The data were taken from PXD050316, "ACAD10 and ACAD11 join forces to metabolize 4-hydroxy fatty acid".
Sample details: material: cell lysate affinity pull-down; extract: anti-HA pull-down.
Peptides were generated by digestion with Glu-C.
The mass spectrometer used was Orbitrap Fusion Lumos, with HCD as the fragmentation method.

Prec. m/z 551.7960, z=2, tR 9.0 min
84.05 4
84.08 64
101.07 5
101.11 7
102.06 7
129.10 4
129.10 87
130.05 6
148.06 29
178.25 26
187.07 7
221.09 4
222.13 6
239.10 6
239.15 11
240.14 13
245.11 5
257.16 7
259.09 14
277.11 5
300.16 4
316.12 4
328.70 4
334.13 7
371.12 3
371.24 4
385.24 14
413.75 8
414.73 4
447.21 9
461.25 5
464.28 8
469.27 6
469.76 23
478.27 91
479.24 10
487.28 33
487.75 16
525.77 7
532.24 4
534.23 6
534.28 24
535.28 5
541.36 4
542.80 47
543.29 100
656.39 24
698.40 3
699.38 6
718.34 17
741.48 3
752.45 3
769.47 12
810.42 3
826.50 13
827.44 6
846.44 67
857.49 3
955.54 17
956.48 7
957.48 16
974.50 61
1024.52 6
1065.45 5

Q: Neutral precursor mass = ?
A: It is 1101.577 Da, since (m/z − 1.00728) × 2 gives that value.

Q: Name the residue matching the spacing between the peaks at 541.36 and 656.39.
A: Spacing 115.03 -> aspartate (D), residue mass 115.03.

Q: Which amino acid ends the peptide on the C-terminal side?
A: Glutamate (E)

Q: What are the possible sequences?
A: KQKRDLGEE
Chance of being right: 99%

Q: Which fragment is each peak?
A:
precursor-NH3^2+: 543.29
b8^2+: 478.27
y7: 846.44
Imm-K-NH3: 84.08
y8: 974.50
precursor-H2O^2+: 542.80
y1: 148.06
b5: 656.39
b8-NH3^2+: 469.76
y6: 718.34
b8: 955.54
y8^2+: 487.75
y8-NH3: 957.48
y2-H2O: 259.09
b6^2+: 385.24
b7: 826.50
b2-NH3: 240.14
b6: 769.47
b2-H2O: 239.15
y8-NH3^2+: 479.24
y4: 447.21
b7^2+: 413.75
Imm-E: 102.06
a1: 101.11
b2: 257.16
internal GE: 187.07
y8-H2O: 956.48
y3: 334.13
y1-H2O: 130.05
b8-H2O^2+: 469.27
Imm-Q: 101.07
y2: 277.11
internal LGE: 300.16
Imm-E-H2O: 84.05
b4: 541.36
y3-H2O: 316.12
b5^2+: 328.70
b6-NH3: 752.45
a6: 741.48

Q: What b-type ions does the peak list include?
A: b2, b4, b5, b6, b7 and b8.

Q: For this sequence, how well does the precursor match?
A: The theoretical m/z is 551.7962, which gives an error of -0.4 ppm.

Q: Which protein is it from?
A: Myosin-11 (MYH11, P35749), residues 1139 to 1147; it is shared, with other genes numbering 1.